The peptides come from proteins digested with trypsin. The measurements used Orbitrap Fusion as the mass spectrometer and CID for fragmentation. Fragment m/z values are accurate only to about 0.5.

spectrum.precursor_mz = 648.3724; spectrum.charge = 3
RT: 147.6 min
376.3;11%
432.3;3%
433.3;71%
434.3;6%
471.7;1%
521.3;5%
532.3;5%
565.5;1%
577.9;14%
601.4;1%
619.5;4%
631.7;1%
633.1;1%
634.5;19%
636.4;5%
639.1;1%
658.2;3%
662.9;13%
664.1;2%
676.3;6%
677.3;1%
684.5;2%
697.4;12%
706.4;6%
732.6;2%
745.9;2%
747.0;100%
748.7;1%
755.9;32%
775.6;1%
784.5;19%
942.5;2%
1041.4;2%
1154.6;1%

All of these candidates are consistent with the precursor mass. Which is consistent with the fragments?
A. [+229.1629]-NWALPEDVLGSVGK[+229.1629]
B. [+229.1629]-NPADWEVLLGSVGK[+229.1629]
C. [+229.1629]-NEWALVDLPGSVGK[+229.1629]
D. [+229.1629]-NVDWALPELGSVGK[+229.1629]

B, which is [+229.1629]-NPADWEVLLGSVGK[+229.1629]. Count the b and y ions that match: 7 for A, 9 for B, 6 for C and 6 for D.

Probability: 0.99
Ions assigned: y1 (376.3), y2 (433.3), y2 iso1 (434.3), b7++ (521.3), y3 (532.3), b8++ (577.9), y4 (619.5), b9++ (634.5), b10++ (662.9), y5 (676.3), y5 iso1 (677.3), b11-H2O++ (697.4), b11++ (706.4), b12-H2O++ (747.0), b12++ (755.9), b13++ (784.5), b8 (1154.6)